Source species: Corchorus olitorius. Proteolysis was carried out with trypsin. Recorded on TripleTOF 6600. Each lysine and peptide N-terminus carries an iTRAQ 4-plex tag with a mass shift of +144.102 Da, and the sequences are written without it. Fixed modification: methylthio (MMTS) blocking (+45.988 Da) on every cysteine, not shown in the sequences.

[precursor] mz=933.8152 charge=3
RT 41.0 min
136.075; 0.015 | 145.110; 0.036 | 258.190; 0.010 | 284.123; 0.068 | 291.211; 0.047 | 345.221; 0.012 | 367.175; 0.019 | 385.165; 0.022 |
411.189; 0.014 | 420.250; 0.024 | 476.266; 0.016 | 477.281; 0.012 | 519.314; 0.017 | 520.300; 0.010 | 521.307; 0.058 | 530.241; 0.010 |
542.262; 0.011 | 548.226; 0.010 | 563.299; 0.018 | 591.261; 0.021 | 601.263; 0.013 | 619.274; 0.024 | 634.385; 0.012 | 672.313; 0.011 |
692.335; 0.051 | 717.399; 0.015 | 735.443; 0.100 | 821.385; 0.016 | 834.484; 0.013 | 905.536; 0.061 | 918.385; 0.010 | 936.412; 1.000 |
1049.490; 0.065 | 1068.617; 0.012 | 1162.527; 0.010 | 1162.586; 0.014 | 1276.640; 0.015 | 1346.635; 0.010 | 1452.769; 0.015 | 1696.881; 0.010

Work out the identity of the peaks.
y1+: 291.211
y2+: 420.250
y3+: 521.307
y4+: 634.385
y5+: 735.443
y7+: 905.536
y8+: 1068.617
y12+: 1452.769
b1+: 258.190
b2+: 345.221
b3+: 476.266
b4+: 563.299
b5+: 692.335
b6+: 821.385
b7+: 936.412
b8+: 1049.490
b9+: 1162.586
b10+: 1276.640
b7-H2O+: 918.385
int PGE: 284.123
int PGETYA: 619.274
Y immonium: 136.075
cleaved tag: 145.110

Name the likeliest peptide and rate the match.
ISMSEEDLLNAPGETYAVTLTEK
Posterior probability: 0.99